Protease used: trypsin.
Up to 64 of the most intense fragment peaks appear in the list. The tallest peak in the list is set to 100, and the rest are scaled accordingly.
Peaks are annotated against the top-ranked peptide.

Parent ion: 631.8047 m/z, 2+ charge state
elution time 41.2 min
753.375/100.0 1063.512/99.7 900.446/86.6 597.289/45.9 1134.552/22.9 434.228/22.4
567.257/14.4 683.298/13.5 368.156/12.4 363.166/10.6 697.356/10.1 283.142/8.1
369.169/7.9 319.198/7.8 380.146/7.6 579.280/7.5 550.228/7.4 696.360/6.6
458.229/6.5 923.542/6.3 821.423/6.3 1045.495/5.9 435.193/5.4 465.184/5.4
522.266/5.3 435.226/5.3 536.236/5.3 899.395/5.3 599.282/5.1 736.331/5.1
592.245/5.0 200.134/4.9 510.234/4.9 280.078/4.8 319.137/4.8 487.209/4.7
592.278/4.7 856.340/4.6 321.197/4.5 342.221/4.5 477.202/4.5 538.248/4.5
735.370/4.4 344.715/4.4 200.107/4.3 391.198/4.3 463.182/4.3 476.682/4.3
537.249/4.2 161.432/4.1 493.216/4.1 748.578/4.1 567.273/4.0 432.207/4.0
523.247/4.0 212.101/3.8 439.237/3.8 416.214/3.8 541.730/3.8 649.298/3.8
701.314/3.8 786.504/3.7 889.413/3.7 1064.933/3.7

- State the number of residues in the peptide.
  The peptide is 11 residues long.

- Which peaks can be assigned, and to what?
  319.198	y3
434.228	y4
597.289	y5
696.360	y6
753.375	y7
900.446	y8
1063.512	y9
1134.552	y10
363.166	b3
510.234	b4
567.257	b5
416.214	y4-H2O
579.280	y5-H2O
735.370	y7-H2O
1045.495	y9-H2O
523.247	y9-H2O 2+
380.146	int. YDT

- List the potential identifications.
  (cam)-AAYFGVYDTAK (prob. 90%)

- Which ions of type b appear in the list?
  b3, b4 and b5.